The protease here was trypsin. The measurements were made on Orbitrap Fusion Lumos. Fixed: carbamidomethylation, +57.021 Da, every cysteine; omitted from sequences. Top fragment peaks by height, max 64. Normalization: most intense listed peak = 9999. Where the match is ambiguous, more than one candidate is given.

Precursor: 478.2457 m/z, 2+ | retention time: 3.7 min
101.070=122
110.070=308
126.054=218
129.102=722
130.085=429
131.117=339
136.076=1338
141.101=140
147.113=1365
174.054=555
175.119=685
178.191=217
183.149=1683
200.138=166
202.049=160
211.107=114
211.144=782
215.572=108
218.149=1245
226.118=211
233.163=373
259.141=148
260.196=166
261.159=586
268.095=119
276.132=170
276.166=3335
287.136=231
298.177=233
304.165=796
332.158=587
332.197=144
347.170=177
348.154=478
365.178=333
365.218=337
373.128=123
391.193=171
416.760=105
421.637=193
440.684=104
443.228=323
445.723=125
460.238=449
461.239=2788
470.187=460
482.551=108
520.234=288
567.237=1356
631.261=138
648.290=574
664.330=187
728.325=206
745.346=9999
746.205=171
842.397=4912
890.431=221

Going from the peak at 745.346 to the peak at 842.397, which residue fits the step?
Between the peaks lies a gap of 97.051, matching proline (P), for which the residue mass is 97.053.

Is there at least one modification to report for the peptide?
No, there is none to report.

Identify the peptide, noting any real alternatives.
LPPQEDTR (prob. 0.99)

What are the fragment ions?
- 745.346: y(6)
- 842.397: y(7)
- 276.166: y(2)
- 183.149: a(2)
- 567.237: internal-PPQED
- 211.144: b(2)
- 175.119: y(1)
- 648.290: y(5)
- 470.187: internal-PQED
- 520.234: y(4)
- 226.118: internal-PQ
- 728.325: y(6)-17
- 391.193: y(3)
- 259.141: y(2)-17
- 631.261: y(5)-17
- 101.070: imm Q

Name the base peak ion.
Ion: y(6). m/z: 745.346. Corresponds to the last 6 residues (PQEDTR), charge 1+.

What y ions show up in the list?
y1, y2, y3, y4, y5, y6 and y7.

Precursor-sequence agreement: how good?
Against the calculated m/z of 478.2458, the error is -0.2 ppm.